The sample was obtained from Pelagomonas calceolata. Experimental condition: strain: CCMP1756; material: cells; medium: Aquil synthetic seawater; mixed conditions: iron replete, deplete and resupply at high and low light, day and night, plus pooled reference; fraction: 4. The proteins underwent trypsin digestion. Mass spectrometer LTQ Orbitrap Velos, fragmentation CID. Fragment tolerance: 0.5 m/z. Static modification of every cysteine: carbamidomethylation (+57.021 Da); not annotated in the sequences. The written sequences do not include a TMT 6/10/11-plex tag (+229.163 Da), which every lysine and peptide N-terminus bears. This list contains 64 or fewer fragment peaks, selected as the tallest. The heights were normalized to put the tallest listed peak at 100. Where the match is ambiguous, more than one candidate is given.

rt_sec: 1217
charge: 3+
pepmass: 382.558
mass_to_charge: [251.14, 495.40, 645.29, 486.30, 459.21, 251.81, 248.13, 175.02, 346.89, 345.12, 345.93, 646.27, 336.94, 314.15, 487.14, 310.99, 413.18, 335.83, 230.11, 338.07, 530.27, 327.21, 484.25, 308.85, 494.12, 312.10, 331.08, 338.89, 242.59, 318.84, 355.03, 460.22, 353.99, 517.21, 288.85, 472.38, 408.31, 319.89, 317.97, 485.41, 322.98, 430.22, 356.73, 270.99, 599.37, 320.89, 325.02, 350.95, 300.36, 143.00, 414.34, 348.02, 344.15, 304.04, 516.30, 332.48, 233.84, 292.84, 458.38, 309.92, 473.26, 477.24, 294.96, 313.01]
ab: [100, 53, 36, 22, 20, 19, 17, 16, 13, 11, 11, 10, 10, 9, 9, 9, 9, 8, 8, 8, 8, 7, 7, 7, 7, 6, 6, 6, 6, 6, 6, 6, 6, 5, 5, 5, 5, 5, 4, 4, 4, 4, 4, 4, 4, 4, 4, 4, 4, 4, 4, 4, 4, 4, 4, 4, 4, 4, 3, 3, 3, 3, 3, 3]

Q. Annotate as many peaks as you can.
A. 175.02 y1 | 251.14 y4++ | 314.15 y2-NH3 or b5-H2O++ | 413.18 y3-NH3 | 430.22 y3 | 459.21 b3 | 460.22 b3 iso1 | 486.30 b8++ | 530.27 b4 | 645.29 b5 | 646.27 b5 iso1

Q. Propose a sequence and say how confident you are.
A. {"TGAADAVRR": 0.99}

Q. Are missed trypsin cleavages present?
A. Cleavage did not occur after R8; the total is 1.

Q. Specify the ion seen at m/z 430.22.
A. The peak at m/z 430.22 is assigned to y3, which represents the last 3 residues (VRR), charge 1+.

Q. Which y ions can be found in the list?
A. y1, y3 and y4.